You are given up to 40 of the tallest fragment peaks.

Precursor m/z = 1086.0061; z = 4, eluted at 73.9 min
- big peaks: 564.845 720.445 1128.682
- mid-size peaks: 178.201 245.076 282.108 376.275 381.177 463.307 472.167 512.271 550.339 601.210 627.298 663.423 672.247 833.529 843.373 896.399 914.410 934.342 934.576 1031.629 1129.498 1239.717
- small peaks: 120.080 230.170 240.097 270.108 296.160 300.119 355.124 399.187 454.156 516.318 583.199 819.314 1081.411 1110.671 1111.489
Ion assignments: 120.080 [imm(F)]; 230.170 [cleaved tag]; 245.076 [DE internal]; 270.108 [PGD internal]; 282.108 [b3-H2O]; 296.160 [PPT internal]; 300.119 [b3]; 376.275 [y1]; 381.177 [b4-H2O]; 399.187 [b4]; 463.307 [y2]; 472.167 [PGDSD internal]; 512.271 [b5]; 516.318 [y8++]; 550.339 [y3]; 564.845 [y9++]; 601.210 [PGDSDE internal]; 627.298 [b6]; 663.423 [y4]; 720.445 [y5]; 833.529 [y6]; 843.373 [b8]; 896.399 [b9-H2O]; 914.410 [b9]; 934.576 [y7]; 1031.629 [y8]; 1110.671 [y9-H2O]; 1111.489 [b11-H2O]; 1128.682 [y9]; 1129.498 [b11]; 1239.717 [y10-NH3]
ID: DPSVLDDTASQPGDSDEAFDFFEQQDEVQPPTLGLSSK[TMT6plex] (confidence 0.90)
Intensity explained: 84%; Cleavages seen: 16 of 37; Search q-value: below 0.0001; From protein: HCLS1-binding protein 3 (Hs1bp3, Q3TC93); Residues: 149-186; Organism: Mus musculus; Residues the ladder does not order: D1-S3, D7-T8, S10-Q11, P12-Q29

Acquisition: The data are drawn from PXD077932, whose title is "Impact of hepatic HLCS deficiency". The sample comes from Mus musculus. Experimental condition: run type: fraction series; material: liver; genotype: Hlcs floxed; time: 24 h fasted; tmt mix: eGFP-injected control and iCre-injected Hlcs liver knockout; fraction: 21. The protease here was trypsin. Fragment spectra were generated by HCD and measured on Orbitrap Fusion Lumos.